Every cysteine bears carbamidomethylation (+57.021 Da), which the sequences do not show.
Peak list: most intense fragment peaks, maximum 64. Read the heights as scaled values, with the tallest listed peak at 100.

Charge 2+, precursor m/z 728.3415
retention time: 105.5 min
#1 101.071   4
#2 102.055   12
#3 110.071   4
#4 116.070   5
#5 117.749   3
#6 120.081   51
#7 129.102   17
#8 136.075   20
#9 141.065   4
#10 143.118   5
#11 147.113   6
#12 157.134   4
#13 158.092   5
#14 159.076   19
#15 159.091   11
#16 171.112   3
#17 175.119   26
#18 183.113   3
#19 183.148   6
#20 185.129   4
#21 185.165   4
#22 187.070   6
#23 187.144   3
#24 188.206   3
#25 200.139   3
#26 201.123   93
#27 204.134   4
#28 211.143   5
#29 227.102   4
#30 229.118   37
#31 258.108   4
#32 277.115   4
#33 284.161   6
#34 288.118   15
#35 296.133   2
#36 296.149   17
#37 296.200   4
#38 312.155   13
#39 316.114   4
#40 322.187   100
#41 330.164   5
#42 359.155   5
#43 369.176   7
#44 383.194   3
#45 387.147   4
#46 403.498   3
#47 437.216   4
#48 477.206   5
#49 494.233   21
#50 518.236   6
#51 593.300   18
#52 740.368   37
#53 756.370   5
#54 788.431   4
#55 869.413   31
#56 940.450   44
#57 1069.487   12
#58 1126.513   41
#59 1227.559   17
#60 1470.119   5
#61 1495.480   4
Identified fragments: 175.119 -> y1, 322.187 -> y2, 437.216 -> y3, 494.233 -> y4, 593.300 -> y5, 740.368 -> y6, 869.413 -> y7, 940.450 -> y8, 1069.487 -> y9, 1126.513 -> y10, 1227.559 -> y11, 229.118 -> b2, 330.164 -> b3, 158.092 -> y1-NH3, 477.206 -> y4-NH3, 312.155 -> b3-H2O, 369.176 -> b4-H2O, 201.123 -> a2, 141.065 -> internal-TG-H2O, 159.076 -> internal-TG, 187.070 -> internal-GE, 258.108 -> internal-GEA, 288.118 -> internal-TGE, 359.155 -> internal-TGEA, 387.147 -> internal-GEAE, 102.055 -> imm. E, 120.081 -> imm. F
Rank 1: DLTGEAEFVGDFR (confidence 0.99)
Modifications: none | Formula: C64H94N16O23 | Mass error: +0.5 ppm | Bonds covered: 11 of 12 | Precursor neutral mass: 1454.668 Da | Residues the ladder does not order: D1-L2

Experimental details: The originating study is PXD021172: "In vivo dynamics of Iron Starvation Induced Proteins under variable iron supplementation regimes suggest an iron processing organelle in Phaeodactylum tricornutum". Sampled organism(s): Phaeodactylum tricornutum. Sample details: material: cells. Protein cleavage by trypsin. Instrument for these spectra: Q Exactive Plus.